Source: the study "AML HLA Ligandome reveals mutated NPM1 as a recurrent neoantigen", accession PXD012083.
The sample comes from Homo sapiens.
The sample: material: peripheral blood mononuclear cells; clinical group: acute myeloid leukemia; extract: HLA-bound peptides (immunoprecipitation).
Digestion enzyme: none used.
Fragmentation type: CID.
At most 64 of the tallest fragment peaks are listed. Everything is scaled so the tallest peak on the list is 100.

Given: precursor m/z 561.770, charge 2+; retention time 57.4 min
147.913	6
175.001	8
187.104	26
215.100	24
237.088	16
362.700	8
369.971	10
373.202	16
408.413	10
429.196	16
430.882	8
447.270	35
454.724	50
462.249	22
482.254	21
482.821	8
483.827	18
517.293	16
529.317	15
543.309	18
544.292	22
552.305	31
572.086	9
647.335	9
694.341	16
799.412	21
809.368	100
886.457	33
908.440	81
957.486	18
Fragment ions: 237.088 [y2 +AM(ox)], 694.341 [y6], 809.368 [y7 +D], 908.440 [y8 +V], 454.724 [y8 2+], 215.100 [b2 +DV], 429.196 [b4 +VD], 799.412 [b7 +EKI], 886.457 [b8 +S], 957.486 [b9 +A], 187.104 [a2]
Best candidate: DVVDEKISAM(ox) (very strong, 99%)
Chemical formula: C46H79N11O19S; Share of listed intensity explained: 58%; Cleavages seen: 6 of 9; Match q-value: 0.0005; Protein: Trafficking protein particle complex subunit 2-like protein (TRAPPC2L, Q9UL33); Location: 37-46; Species: Homo sapiens; Measured neutral mass: 1121.525 Da